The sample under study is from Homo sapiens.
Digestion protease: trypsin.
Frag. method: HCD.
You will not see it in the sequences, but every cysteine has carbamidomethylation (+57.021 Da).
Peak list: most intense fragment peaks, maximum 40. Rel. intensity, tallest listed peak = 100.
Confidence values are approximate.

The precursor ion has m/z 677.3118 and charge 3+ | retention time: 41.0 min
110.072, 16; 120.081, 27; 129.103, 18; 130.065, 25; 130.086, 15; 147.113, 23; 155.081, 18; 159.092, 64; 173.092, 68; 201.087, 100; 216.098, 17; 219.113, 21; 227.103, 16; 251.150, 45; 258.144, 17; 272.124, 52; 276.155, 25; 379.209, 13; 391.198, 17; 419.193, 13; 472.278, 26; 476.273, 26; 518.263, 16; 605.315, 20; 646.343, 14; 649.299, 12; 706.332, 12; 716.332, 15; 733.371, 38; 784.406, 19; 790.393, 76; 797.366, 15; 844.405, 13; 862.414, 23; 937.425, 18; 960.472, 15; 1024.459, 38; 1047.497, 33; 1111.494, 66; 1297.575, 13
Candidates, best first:
#1 AEAFVNTWSSM(+15.99)GQETVEK, 0.99
Theoretical neutral mass: 2028.9099 Da; Error: +1.8 ppm; Explained intensity: 75%; Bonds covered: 13 of 17; From protein: COMM domain-containing protein 10 (COMMD10, Q9Y6G5); Residues: 106-123; Protein's organism: Homo sapiens; Observed mass: 2028.914 Da
Fragment ions:
- 147.113: y1
- 276.155: y2
- 476.273: y4
- 605.315: y5
- 733.371: y6
- 790.393: y7
- 937.425: y8
- 1024.459: y9
- 1111.494: y10
- 201.087: b2
- 272.124: b3
- 419.193: b4
- 518.263: b5
- 129.103: y1-18
- 130.086: y1-17
- 258.144: y2-18
- 1047.497: y10-64
- 797.366: y14-18(2+)
- 716.332: b7-17
- 173.092: a2
- 391.198: a4
- 216.098: int NT
- 219.113: int AF
- 120.081: imm. F
- 159.092: imm. W